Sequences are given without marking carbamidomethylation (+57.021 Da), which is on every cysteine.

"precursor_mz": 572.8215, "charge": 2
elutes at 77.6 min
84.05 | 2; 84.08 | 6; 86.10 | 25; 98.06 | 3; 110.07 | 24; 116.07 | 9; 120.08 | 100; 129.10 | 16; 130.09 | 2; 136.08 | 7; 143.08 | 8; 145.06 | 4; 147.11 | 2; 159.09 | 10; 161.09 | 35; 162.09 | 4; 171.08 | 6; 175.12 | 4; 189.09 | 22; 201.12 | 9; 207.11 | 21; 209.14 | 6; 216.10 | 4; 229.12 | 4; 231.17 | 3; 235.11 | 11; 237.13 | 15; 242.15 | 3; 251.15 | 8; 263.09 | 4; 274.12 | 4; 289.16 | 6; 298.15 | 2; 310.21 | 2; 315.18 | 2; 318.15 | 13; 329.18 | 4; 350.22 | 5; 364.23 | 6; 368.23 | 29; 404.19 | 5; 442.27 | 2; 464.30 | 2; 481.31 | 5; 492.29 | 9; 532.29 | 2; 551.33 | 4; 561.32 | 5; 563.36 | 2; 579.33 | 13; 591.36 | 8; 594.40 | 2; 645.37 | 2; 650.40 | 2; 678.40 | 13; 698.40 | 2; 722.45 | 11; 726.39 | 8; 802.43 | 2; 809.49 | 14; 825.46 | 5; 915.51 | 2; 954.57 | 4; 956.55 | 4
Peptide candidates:
* TSFSGALLHVL (confidence 99%)
Formula: C53H85N13O15 | Monoisotopic mass: 1143.6288 Da | Precursor error: -0.3 ppm | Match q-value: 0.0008 | Neutral mass: 1143.628 Da | Order not shown by the fragments: T1-S2, G5-A6, V10-L11
Fragment assignments:
84.05 | 2 <n/a>; 84.08 | 6 <n/a>; 86.10 | 25 <imm. L/I>; 98.06 | 3 <n/a>; 110.07 | 24 <imm. H>; 116.07 | 9 <n/a>; 120.08 | 100 <imm. F>; 129.10 | 16 <n/a>; 130.09 | 2 <n/a>; 136.08 | 7 <n/a>; 143.08 | 8 <n/a>; 145.06 | 4 <int SG>; 147.11 | 2 <n/a>; 159.09 | 10 <n/a>; 161.09 | 35 <a2>; 162.09 | 4 <n/a>; 171.08 | 6 <b2-H2O>; 175.12 | 4 <n/a>; 189.09 | 22 <b2>; 201.12 | 9 <n/a>; 207.11 | 21 <int SF-CO>; 209.14 | 6 <int HV-CO>; 216.10 | 4 <int SGA>; 229.12 | 4 <n/a>; 231.17 | 3 <y2>; 235.11 | 11 <int SF>; 237.13 | 15 <int HV>; 242.15 | 3 <int GAL>; 251.15 | 8 <int LH>; 263.09 | 4 <n/a>; 274.12 | 4 <n/a>; 289.16 | 6 <n/a>; 298.15 | 2 <n/a>; 310.21 | 2 <n/a>; 315.18 | 2 <n/a>; 318.15 | 13 <b3-H2O>; 329.18 | 4 <int SGAL>; 350.22 | 5 <y3-H2O>; 364.23 | 6 <int LLH>; 368.23 | 29 <y3>; 404.19 | 5 <n/a>; 442.27 | 2 <n/a>; 464.30 | 2 <n/a>; 481.31 | 5 <y4>; 492.29 | 9 <n/a>; 532.29 | 2 <n/a>; 551.33 | 4 <n/a>; 561.32 | 5 <n/a>; 563.36 | 2 <n/a>; 579.33 | 13 <n/a>; 591.36 | 8 <n/a>; 594.40 | 2 <y5>; 645.37 | 2 <n/a>; 650.40 | 2 <n/a>; 678.40 | 13 <n/a>; 698.40 | 2 <n/a>; 722.45 | 11 <y7>; 726.39 | 8 <n/a>; 802.43 | 2 <n/a>; 809.49 | 14 <y8>; 825.46 | 5 <n/a>; 915.51 | 2 <n/a>; 954.57 | 4 <n/a>; 956.55 | 4 <y9>

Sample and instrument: The sample comes from Dreissena polymorpha. Enzymatic digestion was performed using trypsin. Acquisition was done on Q Exactive HF.